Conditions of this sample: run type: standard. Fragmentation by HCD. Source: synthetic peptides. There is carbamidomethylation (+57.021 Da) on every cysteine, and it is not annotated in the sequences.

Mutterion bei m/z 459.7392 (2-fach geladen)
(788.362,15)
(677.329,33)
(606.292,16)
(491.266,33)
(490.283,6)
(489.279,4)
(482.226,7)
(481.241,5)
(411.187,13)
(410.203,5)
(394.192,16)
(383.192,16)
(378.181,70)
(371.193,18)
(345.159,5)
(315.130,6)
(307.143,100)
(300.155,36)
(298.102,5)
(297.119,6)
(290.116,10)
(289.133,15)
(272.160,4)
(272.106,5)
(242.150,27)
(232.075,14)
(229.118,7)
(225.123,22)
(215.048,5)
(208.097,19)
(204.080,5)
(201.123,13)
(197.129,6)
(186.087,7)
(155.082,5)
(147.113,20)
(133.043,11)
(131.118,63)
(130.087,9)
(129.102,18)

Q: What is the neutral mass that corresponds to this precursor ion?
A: 917.464 Da, the result of (m/z minus 1.00728) times 2.

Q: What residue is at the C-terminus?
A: Lysine, K.

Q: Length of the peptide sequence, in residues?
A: The peptide has 8 residues.

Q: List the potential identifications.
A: LQADIACK [almost certain, 99%]

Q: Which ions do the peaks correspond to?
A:
mz,ion
129.10,y1-H2O
130.09,y1-NH3
133.04,Imm-C(cam)
147.11,y1
201.12,int(DI-CO)
204.08,int(AC-CO)
225.12,b2-NH3
229.12,int(DI)
232.08,int(AC)
242.15,b2
289.13,y2-H2O
290.12,y2-NH3
300.16,int(ADI)
307.14,y2
315.13,int(QAD)
345.16,int(IAC)
371.19,int(ADIA)
378.18,y3
394.19,y7-H2O²⁺
410.20,b4-H2O
411.19,b4-NH3
491.27,y4
606.29,y5
677.33,y6
788.36,y7-NH3

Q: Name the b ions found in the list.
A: b2.

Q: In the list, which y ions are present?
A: y1, y2, y3, y4, y5 and y6.

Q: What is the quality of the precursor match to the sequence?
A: The calculated m/z is 459.7393, so the error is -0.2 ppm.